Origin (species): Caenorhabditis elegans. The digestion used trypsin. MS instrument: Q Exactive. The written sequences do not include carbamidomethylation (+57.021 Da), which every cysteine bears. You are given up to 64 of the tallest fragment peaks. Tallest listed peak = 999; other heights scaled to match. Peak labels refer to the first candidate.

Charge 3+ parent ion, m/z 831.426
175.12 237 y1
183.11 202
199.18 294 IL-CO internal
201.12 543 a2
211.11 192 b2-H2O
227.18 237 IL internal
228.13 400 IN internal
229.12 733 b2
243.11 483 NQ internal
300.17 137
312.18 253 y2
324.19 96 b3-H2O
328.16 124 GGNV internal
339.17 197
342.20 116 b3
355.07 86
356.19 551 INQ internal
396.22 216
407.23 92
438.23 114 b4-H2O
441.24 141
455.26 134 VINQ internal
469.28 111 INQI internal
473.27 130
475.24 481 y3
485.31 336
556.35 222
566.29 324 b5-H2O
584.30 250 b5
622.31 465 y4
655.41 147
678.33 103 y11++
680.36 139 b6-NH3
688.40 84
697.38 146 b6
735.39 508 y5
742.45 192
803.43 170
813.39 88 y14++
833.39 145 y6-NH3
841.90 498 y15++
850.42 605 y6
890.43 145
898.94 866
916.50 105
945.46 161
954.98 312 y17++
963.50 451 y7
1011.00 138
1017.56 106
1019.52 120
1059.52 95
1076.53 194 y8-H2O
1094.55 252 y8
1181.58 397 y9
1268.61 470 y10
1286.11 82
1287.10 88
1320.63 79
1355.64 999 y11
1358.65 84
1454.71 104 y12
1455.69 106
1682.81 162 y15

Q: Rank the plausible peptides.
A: EVINQILGGNVSSSMIDLFYHR (99%)